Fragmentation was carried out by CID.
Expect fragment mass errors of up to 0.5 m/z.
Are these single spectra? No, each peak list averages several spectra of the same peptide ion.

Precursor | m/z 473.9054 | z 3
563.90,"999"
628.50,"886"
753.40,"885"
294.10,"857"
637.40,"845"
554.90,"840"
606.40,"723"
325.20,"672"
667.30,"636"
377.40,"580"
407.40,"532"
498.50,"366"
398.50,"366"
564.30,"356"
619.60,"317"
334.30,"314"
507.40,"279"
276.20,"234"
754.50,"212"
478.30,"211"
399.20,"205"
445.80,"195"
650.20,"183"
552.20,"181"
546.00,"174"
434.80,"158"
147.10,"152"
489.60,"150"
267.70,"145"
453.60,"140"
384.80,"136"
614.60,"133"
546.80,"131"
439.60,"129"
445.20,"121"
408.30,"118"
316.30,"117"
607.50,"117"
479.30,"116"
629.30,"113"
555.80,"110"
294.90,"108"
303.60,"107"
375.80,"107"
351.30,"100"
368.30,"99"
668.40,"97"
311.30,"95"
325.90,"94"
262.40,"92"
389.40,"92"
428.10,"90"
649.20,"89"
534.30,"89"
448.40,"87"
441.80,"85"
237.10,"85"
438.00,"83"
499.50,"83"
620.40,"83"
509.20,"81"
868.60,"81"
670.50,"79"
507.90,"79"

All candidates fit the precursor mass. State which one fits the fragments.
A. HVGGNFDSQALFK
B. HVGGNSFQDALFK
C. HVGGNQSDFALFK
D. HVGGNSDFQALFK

Candidate D: HVGGNSDFQALFK.

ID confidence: 99%
Peak identities:
563.90: y10(2+) or b11(2+)
628.50: b12-18(2+)
753.40: y6
294.10: b3 or y2
637.40: b12(2+)
554.90: b11-18(2+) or y10-18(2+)
606.40: y5
325.20: b7-18(2+)
667.30: b7
377.40: y6(2+)
407.40: y3
334.30: b7(2+)
507.40: b10(2+)
276.20: y2-18 or b3-18
754.50: y6 iso1
478.30: y4
552.20: b6
434.80: y7(2+)
147.10: y1
408.30: y3 iso1
607.50: y5 iso1
668.40: b7 iso1
237.10: b2